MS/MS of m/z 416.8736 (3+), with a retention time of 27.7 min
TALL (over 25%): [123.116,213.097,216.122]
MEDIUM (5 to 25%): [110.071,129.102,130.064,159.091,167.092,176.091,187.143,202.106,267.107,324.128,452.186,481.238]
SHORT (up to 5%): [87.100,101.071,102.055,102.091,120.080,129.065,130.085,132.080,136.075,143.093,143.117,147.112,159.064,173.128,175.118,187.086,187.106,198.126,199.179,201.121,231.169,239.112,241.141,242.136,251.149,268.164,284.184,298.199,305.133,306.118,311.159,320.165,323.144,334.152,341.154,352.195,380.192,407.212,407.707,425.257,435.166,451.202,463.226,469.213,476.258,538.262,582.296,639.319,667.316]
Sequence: TLHEWLQQHG
Certainty: confident
Modifications: none | Chemical formula: C56H81N17O16 | Theoretical neutral mass: 1247.6047 Da | Precursor error: -4.6 ppm | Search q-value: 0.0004 | Taxon: Homo sapiens | Neutral mass: 1247.599 Da | Order taken from the database: T1-H3, H9-G10
Interpreted peaks:
* 101.071 = immonium Q
* 102.055 = immonium E
* 110.071 = immonium H
* 159.091 = immonium W
* 187.143 = a2
* 213.097 = y2
* 323.144 = y3-H2O
* 324.128 = y3-NH3
* 341.154 = y3
* 352.195 = b3
* 380.192 = internal LHE
* 451.202 = y4-H2O
* 452.186 = y4-NH3
* 463.226 = b4-H2O
* 469.213 = y4
* 481.238 = b4
* 582.296 = y5
* 639.319 = a5
* 667.316 = b5

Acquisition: Derived from Homo sapiens. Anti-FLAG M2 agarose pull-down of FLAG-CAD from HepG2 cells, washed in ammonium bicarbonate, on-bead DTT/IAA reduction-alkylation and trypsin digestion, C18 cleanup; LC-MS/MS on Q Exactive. Experimental condition: strain: HepG2; material: cell lysate; genotype: stable expression of FLAG-tagged CAD; treatment: pull-down with bait FLAG-CAD; extract: anti-FLAG M2 affinity purification, on-bead tryptic digest. Proteins were subjected to digestion with trypsin. Peptides were fragmented with HCD and the spectra were recorded on Q Exactive.